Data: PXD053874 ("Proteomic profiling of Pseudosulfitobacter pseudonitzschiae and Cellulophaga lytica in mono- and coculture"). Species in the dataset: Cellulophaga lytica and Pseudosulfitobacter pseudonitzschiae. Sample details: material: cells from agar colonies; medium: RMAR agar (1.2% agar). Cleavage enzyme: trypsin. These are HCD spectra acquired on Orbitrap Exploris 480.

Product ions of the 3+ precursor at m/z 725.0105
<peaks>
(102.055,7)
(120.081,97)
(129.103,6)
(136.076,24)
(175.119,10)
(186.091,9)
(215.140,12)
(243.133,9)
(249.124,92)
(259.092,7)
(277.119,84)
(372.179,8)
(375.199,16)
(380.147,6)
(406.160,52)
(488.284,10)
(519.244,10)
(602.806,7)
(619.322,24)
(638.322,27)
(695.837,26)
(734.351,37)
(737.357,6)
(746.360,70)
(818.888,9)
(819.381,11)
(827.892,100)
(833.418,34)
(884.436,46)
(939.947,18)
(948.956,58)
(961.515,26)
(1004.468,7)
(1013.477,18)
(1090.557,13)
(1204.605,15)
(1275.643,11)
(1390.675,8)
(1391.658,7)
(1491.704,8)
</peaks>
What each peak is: y1 (175.119); y3 (375.199); y4 (488.284); y5 (619.322); y6 (734.351); y7 (833.418); y8 (961.515); y9 (1090.557); y10 (1204.605); y10(2+) (602.806); y11 (1275.643); y11(2+) (638.322); y12 (1390.675); y12(2+) (695.837); y13 (1491.704); y13(2+) (746.360); y14(2+) (827.892); y15(2+) (884.436); y16(2+) (948.956); y17(2+) (1013.477); b2 (277.119); b3 (406.160); b4 (519.244); y13-H2O(2+) (737.357); y14-H2O(2+) (818.888); y14-NH3(2+) (819.381); y16-H2O(2+) (939.947); y17-H2O(2+) (1004.468); a2 (249.124); internal-EL-CO (215.140); internal-EL (243.133); internal-EE (259.092); internal-EEL (372.179); internal-YTD (380.147); imm(E) (102.055); imm(F) (120.081); imm(Y) (136.076)
Candidate sequences:
- FEELYTDANEKVDMIAER 0.99
PTMs: none; Formula: C94H145N23O34S; Precursor error: +2.4 ppm; Explained intensity: 98%; Backbone bonds with an ion: 16 of 17; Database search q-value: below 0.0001; From protein: Ferritin Dps family protein (Celly_2509, F0RI45); Location: 53-70; Organism: Cellulophaga lytica; Neutral mass: 2172.010 Da; Stretches of unproven order: A16-E17